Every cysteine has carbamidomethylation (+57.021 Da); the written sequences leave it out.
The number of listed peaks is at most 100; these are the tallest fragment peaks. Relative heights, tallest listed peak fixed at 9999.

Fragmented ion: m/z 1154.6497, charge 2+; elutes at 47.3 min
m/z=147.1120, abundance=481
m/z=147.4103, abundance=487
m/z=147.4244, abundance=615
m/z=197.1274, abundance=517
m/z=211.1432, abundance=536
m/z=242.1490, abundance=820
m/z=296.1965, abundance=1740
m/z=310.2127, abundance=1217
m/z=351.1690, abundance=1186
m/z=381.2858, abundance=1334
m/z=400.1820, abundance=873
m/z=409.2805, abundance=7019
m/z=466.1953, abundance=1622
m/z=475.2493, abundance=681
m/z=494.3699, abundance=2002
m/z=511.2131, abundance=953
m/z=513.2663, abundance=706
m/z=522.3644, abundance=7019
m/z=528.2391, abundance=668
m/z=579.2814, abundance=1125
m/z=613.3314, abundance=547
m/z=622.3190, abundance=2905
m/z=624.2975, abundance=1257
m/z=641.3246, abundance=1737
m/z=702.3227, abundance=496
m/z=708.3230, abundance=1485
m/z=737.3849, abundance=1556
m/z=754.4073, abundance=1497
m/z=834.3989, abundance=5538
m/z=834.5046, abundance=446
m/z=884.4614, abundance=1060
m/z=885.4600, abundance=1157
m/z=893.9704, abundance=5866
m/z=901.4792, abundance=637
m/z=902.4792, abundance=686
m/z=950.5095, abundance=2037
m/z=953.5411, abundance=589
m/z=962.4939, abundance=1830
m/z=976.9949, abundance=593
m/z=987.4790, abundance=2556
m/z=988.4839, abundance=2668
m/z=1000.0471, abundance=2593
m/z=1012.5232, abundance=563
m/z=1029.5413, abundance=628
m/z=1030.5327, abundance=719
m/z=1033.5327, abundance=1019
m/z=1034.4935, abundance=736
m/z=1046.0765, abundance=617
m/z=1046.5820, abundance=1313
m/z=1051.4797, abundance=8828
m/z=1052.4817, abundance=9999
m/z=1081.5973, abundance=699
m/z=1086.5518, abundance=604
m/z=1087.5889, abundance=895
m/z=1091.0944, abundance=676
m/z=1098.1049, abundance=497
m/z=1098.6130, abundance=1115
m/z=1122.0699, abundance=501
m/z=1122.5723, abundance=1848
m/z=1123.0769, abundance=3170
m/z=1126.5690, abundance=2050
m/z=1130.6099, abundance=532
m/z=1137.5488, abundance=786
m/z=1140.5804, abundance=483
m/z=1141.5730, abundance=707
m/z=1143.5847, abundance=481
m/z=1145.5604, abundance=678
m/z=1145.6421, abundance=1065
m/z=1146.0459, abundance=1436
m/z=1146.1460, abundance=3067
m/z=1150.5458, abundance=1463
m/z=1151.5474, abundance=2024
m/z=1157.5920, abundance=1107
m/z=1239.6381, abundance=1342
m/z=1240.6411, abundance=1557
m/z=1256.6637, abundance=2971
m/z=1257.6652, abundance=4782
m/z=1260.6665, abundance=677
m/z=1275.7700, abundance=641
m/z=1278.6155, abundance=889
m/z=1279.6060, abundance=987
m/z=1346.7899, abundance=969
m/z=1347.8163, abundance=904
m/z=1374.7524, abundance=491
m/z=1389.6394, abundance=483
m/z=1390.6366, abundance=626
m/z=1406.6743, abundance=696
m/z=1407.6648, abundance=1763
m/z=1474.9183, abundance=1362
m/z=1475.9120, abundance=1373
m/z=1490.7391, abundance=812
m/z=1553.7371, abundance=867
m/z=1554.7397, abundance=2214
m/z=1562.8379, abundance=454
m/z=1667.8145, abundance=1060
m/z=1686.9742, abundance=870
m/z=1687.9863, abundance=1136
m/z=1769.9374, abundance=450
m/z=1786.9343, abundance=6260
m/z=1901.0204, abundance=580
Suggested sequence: LPVVLPQSTLNLAKPDFGAEAK [firm]
Mods: none; Theoretical neutral mass: 2307.2838 Da; Share of listed intensity explained: 42%; Order taken from the database: P6-S8, T9-L10, N11-L12, P15-D16, G18-E20
Fragment matches: 147.1120: y1 +K | 475.2493: y5 | 622.3190: y6 +F | 834.3989: y8 +PD | 962.4939: y9 +K | 1033.5327: y10 +A | 1260.6665: y12 +NL | 1786.9343: y17 | 893.9704: y17(2+) | 950.5095: y18(2+) +L | 1000.0471: y19(2+) +V | 1098.1049: y21(2+) +PV | 211.1432: b2 +LP | 310.2127: b3 +V | 409.2805: b4 +V | 522.3644: b5 +L | 834.5046: b8 +PQS | 1275.7700: b12 | 1346.7899: b13 +A | 1686.9742: b16 +KPD | 1046.0765: b20(2+) | 1081.5973: b21(2+) +A | 885.4600: y17-NH3(2+) | 381.2858: a4 | 494.3699: a5 | 1145.6421: p-H2O(2+) | 1146.1460: p-NH3(2+) | 296.1965: internal PVV | 641.3246: internal PQSTLN | 1046.5820: b20(2+)+i | 1098.6130: y21(2+)+i | 1687.9863: b16+i

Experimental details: Conditions of this sample: run type: standard. These are HCD spectra. No biological sample was used; the peptides were synthesised.